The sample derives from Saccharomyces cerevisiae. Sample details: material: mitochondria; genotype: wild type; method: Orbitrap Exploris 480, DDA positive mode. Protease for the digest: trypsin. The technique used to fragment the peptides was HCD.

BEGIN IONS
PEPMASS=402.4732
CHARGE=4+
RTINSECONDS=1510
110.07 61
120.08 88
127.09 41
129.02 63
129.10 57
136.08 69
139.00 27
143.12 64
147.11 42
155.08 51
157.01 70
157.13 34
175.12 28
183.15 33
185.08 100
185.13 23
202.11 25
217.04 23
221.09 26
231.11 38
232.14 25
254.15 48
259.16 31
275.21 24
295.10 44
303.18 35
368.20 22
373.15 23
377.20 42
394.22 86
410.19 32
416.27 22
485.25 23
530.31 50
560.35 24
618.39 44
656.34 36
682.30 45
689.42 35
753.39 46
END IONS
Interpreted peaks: 147.11 [y1 +K] | 275.21 [y2 +K] | 656.34 [y5 +HED] | 753.39 [y6 +P] | 377.20 [y6++] | 155.08 [b2 +GP] | 254.15 [b3 +V] | 129.10 [y1-H2O] | 368.20 [y6-H2O++] | 127.09 [a2] | 110.07 [imm H] | 136.08 [imm Y]
Putative peptide: GPVINPLYPHEDKK (confidence 0.90)
Mass error: +7.6 ppm; Share of listed intensity explained: 32%; Residues the ladder does not order: G1-P2, I4-Y8, H10-D12